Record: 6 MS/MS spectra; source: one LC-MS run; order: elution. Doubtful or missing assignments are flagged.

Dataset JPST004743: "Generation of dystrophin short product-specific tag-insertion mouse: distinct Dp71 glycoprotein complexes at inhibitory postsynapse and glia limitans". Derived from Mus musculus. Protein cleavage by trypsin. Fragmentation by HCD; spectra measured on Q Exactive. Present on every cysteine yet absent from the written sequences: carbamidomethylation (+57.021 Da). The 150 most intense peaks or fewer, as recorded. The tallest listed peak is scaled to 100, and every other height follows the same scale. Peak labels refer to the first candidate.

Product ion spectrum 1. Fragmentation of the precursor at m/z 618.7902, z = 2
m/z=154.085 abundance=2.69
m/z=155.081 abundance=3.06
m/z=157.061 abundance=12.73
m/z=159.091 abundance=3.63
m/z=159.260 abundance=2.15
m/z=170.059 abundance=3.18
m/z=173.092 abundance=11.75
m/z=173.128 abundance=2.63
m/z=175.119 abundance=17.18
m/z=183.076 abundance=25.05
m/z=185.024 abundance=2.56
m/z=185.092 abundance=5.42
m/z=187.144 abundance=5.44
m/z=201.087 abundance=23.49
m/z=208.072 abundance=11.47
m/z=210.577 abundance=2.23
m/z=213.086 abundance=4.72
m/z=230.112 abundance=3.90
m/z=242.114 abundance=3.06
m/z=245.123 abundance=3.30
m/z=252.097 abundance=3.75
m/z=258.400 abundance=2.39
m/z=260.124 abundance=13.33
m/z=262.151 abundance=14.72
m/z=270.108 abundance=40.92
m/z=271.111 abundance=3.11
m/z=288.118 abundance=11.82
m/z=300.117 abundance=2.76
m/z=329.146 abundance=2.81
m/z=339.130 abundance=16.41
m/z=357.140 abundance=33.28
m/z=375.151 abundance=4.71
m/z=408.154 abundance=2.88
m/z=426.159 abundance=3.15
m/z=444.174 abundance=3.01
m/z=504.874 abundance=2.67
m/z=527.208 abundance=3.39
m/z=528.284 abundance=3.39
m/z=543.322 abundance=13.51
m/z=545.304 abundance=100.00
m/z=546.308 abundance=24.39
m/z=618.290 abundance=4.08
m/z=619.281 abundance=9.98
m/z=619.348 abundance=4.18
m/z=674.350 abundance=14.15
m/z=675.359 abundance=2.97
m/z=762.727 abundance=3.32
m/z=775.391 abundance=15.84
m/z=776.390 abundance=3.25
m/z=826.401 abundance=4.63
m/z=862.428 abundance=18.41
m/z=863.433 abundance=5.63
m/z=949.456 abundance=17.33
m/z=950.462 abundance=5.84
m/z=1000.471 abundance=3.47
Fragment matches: 545.304 -> y5 | 270.108 -> b3-H2O | 357.140 -> b4-H2O | 183.076 -> b2-H2O | 546.308 -> y5 isotope | 201.087 -> b2 | 862.428 -> y8 | 949.456 -> y9 | 175.119 -> y1 | 775.391 -> y7 | 262.151 -> y2 | 674.350 -> y6 | 260.124 -> a3 | 288.118 -> b3 | 173.092 -> a2 | 950.462 -> y9 isotope | 863.433 -> y8 isotope | 185.092 -> int PS | 375.151 -> b4 | 245.123 -> y2-NH3 | 776.390 -> y7 isotope | 271.111 -> b3-H2O isotope | 444.174 -> b5-H2O | 675.359 -> y6 isotope
Proposed sequence: (+27.99)-TASSSTEPSVSR
Confidence: probable, 85%

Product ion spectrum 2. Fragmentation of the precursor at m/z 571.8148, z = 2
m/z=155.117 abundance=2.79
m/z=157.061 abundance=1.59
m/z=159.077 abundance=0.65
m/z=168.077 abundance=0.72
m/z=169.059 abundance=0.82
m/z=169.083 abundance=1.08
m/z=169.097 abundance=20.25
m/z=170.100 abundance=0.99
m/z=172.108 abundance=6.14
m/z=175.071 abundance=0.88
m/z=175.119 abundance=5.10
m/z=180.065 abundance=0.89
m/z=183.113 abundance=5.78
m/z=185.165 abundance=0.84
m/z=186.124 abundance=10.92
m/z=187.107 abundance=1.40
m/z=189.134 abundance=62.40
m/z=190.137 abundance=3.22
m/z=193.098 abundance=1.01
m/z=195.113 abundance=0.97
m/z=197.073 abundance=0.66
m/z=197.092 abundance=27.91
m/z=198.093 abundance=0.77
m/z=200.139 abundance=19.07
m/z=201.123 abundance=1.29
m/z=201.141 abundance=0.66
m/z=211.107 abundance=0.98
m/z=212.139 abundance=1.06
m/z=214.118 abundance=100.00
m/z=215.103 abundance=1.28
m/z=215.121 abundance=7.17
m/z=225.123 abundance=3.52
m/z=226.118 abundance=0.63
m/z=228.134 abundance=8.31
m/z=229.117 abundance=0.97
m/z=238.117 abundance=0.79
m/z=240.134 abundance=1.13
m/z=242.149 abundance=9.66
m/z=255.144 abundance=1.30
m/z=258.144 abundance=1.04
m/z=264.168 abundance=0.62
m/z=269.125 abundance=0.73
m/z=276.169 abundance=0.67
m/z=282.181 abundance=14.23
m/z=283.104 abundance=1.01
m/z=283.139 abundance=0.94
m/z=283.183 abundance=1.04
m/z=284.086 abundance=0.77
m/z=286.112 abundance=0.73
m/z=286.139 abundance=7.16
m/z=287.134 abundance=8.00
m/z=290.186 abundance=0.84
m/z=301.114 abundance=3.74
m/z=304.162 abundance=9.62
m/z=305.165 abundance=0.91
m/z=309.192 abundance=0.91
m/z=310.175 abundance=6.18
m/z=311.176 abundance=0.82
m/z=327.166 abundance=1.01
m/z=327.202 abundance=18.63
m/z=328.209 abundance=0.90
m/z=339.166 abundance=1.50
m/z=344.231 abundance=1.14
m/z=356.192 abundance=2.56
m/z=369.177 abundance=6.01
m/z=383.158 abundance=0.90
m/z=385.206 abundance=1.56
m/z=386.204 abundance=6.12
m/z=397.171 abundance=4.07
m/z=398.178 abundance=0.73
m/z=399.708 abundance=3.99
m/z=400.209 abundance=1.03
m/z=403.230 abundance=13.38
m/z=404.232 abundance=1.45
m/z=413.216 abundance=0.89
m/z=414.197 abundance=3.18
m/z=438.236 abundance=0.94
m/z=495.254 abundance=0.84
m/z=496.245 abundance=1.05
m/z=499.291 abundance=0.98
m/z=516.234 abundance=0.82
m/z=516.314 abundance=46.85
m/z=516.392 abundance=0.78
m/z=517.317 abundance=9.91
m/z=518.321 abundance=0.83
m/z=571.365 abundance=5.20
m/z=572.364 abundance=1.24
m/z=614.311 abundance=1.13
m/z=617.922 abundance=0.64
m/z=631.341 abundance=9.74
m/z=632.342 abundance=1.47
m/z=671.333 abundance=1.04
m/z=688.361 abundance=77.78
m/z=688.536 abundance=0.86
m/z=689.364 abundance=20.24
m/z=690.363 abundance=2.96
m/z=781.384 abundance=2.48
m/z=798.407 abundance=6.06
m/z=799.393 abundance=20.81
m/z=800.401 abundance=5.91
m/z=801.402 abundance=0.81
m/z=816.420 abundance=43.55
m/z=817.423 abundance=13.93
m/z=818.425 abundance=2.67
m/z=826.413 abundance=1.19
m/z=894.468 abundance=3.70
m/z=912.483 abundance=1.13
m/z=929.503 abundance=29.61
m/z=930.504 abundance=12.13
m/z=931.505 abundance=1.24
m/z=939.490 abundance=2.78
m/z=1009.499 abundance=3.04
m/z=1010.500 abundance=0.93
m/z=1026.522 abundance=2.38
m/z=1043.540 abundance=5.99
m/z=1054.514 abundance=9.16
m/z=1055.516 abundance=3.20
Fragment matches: 214.118 -> b2 | 688.361 -> y6 | 189.134 -> y1 | 516.314 -> y4 | 816.420 -> y7 | 929.503 -> y8 | 197.092 -> b2-NH3 | 799.393 -> y7-NH3 | 689.364 -> y6 isotope | 200.139 -> int NL-CO | 327.202 -> b3 | 817.423 -> y7 isotope | 403.230 -> y3 | 930.504 -> y8 isotope | 186.124 -> a2 | 517.317 -> y4 isotope | 631.341 -> y5 | 242.149 -> int LQ | 304.162 -> y2 | 228.134 -> int NL | 287.134 -> y2-NH3 | 215.121 -> b2 isotope | 286.139 -> int GDI | 310.175 -> b3-NH3 | 172.108 -> y1-NH3 | 386.204 -> y3-NH3 | 798.407 -> y7-H2O | 1043.540 -> y9 | 800.401 -> y7-NH3 isotope | 399.708 -> y7-H2O 2+ | 301.114 -> int QGD | 190.137 -> y1 isotope | 414.197 -> int LQGD | 690.363 -> y6 2nd isotope | 818.425 -> y7 2nd isotope | 356.192 -> int NLQ | 1026.522 -> y9-NH3 | 385.206 -> int GDIV | 632.342 -> y5 isotope | 404.232 -> y3 isotope | 187.107 -> int VD-CO | 201.123 -> int DI-CO | 215.103 -> int VD | 931.505 -> y8 2nd isotope | 912.483 -> y8-NH3 | 614.311 -> y5-NH3 | 671.333 -> y6-NH3 | 400.209 -> y7-H2O 2+ isotope | 499.291 -> y4-NH3 | 229.117 -> int DI | 438.236 -> b4-NH3 | 309.192 -> b3-H2O | 305.165 -> y2 isotope | 328.209 -> b3 isotope | 413.216 -> int NLQG | 495.254 -> b5-NH3 | 518.321 -> y4 2nd isotope | 311.176 -> b3-NH3 isotope | 801.402 -> y7-NH3 2nd isotope | 198.093 -> b2-NH3 isotope | 201.141 -> int NL-CO isotope
Proposed sequence: VNLQGDIVDR(+14.02)
Confidence: possible, 50%
Other possibilities: VNLQGDIVD(+14.02)R - possible, 40%

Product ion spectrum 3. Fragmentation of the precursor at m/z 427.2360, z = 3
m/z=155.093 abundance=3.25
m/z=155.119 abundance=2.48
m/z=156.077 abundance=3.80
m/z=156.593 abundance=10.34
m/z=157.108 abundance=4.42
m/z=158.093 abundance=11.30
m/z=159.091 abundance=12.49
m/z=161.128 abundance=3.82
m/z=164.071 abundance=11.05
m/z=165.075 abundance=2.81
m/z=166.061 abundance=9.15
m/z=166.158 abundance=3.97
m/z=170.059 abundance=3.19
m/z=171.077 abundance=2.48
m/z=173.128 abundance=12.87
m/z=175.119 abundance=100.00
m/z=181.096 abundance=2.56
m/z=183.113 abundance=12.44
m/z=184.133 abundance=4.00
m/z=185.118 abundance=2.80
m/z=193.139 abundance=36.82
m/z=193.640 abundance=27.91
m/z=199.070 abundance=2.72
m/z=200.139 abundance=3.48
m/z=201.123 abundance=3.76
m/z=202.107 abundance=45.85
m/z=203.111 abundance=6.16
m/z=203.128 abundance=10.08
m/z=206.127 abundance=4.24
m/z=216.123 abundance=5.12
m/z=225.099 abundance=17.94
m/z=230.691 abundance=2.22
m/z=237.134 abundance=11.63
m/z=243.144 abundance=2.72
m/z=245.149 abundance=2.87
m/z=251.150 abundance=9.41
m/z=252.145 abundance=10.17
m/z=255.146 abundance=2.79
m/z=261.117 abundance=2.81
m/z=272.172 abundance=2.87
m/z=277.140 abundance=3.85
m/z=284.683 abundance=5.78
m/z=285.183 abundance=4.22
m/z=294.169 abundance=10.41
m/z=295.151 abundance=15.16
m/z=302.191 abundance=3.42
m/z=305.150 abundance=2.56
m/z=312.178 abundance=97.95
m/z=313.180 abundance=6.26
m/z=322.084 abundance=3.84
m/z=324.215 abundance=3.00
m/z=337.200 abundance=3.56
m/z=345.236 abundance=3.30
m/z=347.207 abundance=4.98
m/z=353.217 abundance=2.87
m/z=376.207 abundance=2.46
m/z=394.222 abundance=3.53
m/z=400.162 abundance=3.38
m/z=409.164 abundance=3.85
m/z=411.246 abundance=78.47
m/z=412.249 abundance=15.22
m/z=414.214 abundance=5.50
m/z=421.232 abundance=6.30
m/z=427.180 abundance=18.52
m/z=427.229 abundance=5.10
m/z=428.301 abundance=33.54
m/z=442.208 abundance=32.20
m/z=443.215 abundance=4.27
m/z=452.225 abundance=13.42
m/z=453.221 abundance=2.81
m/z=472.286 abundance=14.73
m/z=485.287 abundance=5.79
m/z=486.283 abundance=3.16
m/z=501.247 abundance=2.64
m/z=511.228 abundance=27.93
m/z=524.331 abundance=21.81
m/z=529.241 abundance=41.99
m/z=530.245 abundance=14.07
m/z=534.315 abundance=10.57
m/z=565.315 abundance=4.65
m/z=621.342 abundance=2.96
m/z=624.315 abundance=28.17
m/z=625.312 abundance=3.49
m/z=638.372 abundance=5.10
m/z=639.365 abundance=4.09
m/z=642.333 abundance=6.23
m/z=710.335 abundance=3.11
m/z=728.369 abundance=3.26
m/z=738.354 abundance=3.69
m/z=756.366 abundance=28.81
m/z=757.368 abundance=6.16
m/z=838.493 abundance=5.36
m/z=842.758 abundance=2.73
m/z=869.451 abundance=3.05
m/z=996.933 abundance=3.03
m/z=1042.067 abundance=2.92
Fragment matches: 175.119 -> y1 | 312.178 -> y2 | 411.246 -> y3 | 529.241 -> b4 | 442.208 -> b3 | 756.366 -> b6 | 624.315 -> b5-H2O | 511.228 -> b4-H2O | 524.331 -> y4 | 225.099 -> int HS | 412.249 -> y3 isotope | 295.151 -> y2-NH3 | 530.245 -> b4 isotope | 452.225 -> int HSLN | 173.128 -> int SL-CO | 183.113 -> int SL-H2O | 237.134 -> int VH | 158.093 -> y1-NH3 | 164.071 -> a1 | 294.169 -> y2-H2O | 156.593 -> y2 2+ | 251.150 -> int LH | 421.232 -> parent-H2O 3+ | 313.180 -> y2 isotope | 757.368 -> b6 isotope | 414.214 -> a3 | 838.493 -> y7 | 638.372 -> y5 | 157.108 -> y1-H2O | 443.215 -> b3 isotope | 206.127 -> y3 2+ | 201.123 -> int SL | 738.354 -> b6-H2O | 394.222 -> y3-NH3 | 625.312 -> b5-H2O isotope | 728.369 -> a6 | 869.451 -> b7 | 621.342 -> y5-NH3 | 165.075 -> a1 isotope | 501.247 -> a4 | 305.150 -> b2
Proposed sequence: (+27.99)-YLHSLNIVHR
Confidence: probable, 90%

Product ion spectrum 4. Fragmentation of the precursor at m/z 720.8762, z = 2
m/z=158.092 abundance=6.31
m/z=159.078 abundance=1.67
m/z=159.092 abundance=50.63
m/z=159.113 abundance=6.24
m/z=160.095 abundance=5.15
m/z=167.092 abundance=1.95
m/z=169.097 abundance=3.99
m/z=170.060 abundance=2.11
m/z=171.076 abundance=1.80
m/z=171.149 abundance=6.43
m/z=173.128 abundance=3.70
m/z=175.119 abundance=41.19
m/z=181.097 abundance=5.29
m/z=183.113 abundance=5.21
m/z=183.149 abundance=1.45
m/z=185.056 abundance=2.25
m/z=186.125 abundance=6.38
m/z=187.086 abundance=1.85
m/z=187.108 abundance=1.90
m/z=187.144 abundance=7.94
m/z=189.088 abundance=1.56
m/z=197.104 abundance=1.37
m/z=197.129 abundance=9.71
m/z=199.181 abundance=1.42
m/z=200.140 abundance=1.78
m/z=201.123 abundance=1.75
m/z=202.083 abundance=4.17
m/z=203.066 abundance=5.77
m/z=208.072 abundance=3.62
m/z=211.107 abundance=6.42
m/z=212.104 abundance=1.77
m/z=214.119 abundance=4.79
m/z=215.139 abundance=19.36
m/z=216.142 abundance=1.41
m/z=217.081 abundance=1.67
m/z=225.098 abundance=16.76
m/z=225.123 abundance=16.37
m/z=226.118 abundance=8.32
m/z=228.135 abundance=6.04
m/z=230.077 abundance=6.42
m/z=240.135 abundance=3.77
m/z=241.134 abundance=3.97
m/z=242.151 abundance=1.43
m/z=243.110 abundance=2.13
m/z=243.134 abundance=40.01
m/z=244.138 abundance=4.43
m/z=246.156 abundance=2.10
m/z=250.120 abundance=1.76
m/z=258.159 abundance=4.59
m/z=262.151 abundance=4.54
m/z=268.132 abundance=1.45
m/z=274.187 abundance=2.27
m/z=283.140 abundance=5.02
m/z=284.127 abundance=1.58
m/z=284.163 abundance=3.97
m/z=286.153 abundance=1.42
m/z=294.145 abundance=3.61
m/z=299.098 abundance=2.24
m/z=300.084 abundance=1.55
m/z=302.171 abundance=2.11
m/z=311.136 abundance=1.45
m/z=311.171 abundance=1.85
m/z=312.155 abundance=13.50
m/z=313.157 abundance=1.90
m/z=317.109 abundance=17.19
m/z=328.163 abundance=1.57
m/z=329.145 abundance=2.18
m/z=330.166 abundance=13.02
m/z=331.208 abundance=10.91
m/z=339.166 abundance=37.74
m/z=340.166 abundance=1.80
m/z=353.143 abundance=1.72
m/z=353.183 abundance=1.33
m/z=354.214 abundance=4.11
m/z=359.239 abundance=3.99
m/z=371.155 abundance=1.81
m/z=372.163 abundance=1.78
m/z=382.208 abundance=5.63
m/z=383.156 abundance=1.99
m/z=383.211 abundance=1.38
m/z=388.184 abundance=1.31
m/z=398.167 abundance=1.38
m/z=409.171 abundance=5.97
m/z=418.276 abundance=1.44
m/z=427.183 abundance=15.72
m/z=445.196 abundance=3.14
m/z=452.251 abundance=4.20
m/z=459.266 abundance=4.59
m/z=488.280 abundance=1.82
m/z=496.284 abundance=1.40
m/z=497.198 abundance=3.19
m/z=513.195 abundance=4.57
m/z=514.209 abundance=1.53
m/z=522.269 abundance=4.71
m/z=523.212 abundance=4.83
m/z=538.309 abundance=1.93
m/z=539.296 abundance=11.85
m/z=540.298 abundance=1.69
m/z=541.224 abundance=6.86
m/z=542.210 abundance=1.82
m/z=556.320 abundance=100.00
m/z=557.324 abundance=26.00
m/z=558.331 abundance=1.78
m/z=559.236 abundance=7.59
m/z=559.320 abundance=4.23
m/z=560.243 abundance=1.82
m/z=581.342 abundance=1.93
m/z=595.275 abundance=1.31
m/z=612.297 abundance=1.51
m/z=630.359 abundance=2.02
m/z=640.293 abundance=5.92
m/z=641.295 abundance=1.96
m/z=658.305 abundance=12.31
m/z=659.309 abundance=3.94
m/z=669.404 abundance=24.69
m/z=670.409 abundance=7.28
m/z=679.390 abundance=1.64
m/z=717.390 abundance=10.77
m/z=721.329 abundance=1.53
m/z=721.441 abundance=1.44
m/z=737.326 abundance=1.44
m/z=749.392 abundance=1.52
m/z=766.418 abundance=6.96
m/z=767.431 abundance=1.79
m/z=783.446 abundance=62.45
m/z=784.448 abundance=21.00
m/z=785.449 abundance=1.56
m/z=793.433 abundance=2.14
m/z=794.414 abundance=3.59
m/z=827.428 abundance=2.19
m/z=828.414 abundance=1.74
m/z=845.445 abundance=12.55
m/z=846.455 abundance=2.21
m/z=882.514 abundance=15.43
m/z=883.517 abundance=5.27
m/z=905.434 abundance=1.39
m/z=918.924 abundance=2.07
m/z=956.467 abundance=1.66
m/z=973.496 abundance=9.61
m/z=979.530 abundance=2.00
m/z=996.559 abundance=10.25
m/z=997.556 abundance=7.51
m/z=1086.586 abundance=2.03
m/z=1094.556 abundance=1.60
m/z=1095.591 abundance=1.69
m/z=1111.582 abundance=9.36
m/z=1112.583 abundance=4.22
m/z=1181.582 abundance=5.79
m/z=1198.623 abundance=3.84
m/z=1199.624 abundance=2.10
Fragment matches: 556.320 -> y5 | 783.446 -> y7 | 175.119 -> y1 | 243.134 -> b2 | 557.324 -> y5 isotope | 669.404 -> y6 | 784.448 -> y7 isotope | 215.139 -> a2 | 317.109 -> int SDN | 225.123 -> b2-H2O | 427.183 -> b4-H2O | 882.514 -> y8 | 312.155 -> b3-H2O | 330.166 -> b3 | 658.305 -> b6 | 539.296 -> y5-NH3 | 331.208 -> y3 | 996.559 -> y9 | 1111.582 -> y10 | 226.118 -> int PQ | 559.236 -> b5 | 997.556 -> y9 isotope | 670.409 -> y6 isotope | 766.418 -> y7-NH3 | 541.224 -> b5-H2O | 230.077 -> int DN | 186.125 -> int NV-CO | 158.092 -> y1-NH3 | 228.135 -> int NL | 640.293 -> b6-H2O | 1181.582 -> y11-NH3 | 203.066 -> int SD | 382.208 -> int PQGV | 883.517 -> y8 isotope | 183.113 -> int LS-H2O | 283.140 -> int PQG | 214.119 -> int NV | 459.266 -> y4 | 244.138 -> b2 isotope | 1112.583 -> y10 isotope | 202.083 -> int DN-CO | 659.309 -> b6 isotope | 1198.623 -> y11 | 173.128 -> int LS-CO | 445.196 -> b4 | 274.187 -> y2 | 185.056 -> int SD-H2O | 299.098 -> int SDN-H2O | 329.145 -> int DNV | 302.171 -> a3 | 1199.624 -> y11 isotope | 979.530 -> y9-NH3 | 641.295 -> b6-H2O isotope | 313.157 -> b3-H2O isotope | 542.210 -> b5-NH3 | 560.243 -> b5 isotope | 200.140 -> int NL-CO | 558.331 -> y5 2nd isotope | 201.123 -> int LS | 540.298 -> y5-NH3 isotope | 1094.556 -> y10-NH3 | 328.163 -> int NVN | 785.449 -> y7 2nd isotope | 216.142 -> a2 isotope | 383.211 -> int PQGV isotope
Proposed sequence: (+27.99)-TLSDNVNLPQGVR
Confidence: probable, 85%

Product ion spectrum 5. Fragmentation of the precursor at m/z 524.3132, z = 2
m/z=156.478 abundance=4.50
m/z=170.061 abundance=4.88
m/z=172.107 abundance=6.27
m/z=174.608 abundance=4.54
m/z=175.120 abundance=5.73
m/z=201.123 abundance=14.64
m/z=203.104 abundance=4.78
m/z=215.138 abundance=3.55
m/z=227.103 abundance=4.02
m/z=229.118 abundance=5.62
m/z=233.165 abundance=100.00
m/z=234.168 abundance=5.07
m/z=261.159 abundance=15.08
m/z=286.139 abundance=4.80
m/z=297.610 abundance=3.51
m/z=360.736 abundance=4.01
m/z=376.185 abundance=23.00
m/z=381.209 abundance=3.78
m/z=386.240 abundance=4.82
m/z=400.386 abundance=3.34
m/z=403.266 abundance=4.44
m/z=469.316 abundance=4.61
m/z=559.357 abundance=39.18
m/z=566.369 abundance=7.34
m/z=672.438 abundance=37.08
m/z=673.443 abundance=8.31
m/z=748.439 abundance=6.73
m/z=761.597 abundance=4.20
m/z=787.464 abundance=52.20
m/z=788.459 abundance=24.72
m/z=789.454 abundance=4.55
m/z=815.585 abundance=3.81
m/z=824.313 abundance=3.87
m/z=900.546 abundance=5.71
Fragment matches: 233.165 -> a2 | 787.464 -> y7 | 559.357 -> y5 | 672.438 -> y6 | 376.185 -> b3 | 261.159 -> b2 | 201.123 -> int VT | 673.443 -> y6 isotope | 172.107 -> y1-NH3 | 900.546 -> y8 | 229.118 -> int LD | 234.168 -> a2 isotope | 386.240 -> y3-NH3 | 286.139 -> int DLG | 403.266 -> y3 | 215.138 -> int TL
Proposed sequence: FLDLGVTLR(+14.02)
Confidence: likely, 80%

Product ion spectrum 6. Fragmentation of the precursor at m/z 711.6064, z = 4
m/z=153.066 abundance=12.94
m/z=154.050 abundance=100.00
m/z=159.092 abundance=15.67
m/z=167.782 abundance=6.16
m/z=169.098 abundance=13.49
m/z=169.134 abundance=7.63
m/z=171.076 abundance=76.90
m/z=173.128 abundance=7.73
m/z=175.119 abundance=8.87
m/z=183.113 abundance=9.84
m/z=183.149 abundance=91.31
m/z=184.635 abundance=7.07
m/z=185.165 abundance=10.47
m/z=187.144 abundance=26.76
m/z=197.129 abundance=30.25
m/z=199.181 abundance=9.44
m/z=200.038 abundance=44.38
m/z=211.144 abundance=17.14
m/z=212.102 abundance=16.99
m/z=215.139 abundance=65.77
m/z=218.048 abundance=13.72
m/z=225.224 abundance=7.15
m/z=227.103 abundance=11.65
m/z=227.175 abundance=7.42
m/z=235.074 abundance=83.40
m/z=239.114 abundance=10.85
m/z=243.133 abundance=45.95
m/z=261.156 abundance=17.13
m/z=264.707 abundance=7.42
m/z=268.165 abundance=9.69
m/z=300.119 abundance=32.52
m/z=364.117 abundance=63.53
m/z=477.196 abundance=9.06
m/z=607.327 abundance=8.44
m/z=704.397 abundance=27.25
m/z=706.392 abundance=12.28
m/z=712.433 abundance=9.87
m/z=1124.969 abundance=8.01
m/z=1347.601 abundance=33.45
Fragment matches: 235.074 -> b2 | 171.076 -> b2-CH4SO | 364.117 -> b3 | 1347.601 -> y11 | 300.119 -> b3-CH4SO | 261.156 -> y2 | 159.092 -> immonium W | 268.165 -> int PIG | 477.196 -> b4
Proposed sequence: SM(+15.99)EIVPIGTTHVTLPAFGDHFEWNK via the M+1 peak
Confidence: possible, 60%